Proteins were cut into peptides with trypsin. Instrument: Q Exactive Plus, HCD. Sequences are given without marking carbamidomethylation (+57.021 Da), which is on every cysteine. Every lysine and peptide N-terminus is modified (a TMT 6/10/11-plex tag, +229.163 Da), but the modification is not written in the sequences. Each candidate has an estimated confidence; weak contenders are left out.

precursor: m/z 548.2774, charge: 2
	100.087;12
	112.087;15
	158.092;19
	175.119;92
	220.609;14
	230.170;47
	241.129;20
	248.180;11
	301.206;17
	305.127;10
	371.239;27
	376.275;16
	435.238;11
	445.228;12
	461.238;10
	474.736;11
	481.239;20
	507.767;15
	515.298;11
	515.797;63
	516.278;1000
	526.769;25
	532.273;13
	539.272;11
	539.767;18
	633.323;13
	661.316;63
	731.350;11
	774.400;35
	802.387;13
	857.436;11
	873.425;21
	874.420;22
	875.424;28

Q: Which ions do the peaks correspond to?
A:
y1 175.119
y3 435.238
b1 301.206
b2 461.238
b3 532.273
b4 661.316
b5 774.400
y1-NH3 158.092
y2-NH3 305.127
y3-CH4SO 371.239
y6-CH4SO 731.350
b6-CH4SO 857.436
a4 633.323
parent-CH4SO++ 516.278
parent-H2O++ 539.272
parent-NH3++ 539.767
Imm-R-NH3 112.087
cleaved tag 230.170

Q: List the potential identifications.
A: ACAELM(ox)R
Match confidence: 0.99
Alternatives: nothing close